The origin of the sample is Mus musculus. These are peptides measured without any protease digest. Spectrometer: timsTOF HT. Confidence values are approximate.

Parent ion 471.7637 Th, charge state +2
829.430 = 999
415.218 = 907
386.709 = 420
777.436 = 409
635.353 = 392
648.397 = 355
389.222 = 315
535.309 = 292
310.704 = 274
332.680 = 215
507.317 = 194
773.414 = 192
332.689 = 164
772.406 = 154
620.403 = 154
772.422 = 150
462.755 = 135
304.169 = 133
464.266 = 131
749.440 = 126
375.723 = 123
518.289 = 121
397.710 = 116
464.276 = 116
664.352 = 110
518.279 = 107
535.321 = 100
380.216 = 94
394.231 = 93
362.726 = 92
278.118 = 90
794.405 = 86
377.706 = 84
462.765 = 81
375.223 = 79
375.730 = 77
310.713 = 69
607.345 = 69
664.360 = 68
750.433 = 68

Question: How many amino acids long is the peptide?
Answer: 8 residues.

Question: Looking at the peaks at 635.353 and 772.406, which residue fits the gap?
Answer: The gap comes to 137.053. The residue that fits is histidine (H), residue mass 137.059.

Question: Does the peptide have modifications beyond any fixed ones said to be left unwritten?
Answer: No, none to report.

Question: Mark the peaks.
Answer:
* 635.353 = y5+
* 772.406 = y6+
* 386.709 = y6++
* 829.430 = y7+
* 415.218 = y7++
* 464.276 = b4+
* 535.309 = b5+
* 648.397 = b6+
* 777.436 = b7+
* 389.222 = b7++
* 377.706 = y6-H2O++
* 518.279 = b5-NH3+
* 380.216 = b7-H2O++
* 507.317 = a5+
* 620.403 = a6+
* 749.440 = a7+
* 462.755 = precursor-H2O++

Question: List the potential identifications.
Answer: IGHRALEF - confident, 99%

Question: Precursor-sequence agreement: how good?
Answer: Against the calculated m/z of 471.7614, the error is +4.8 ppm.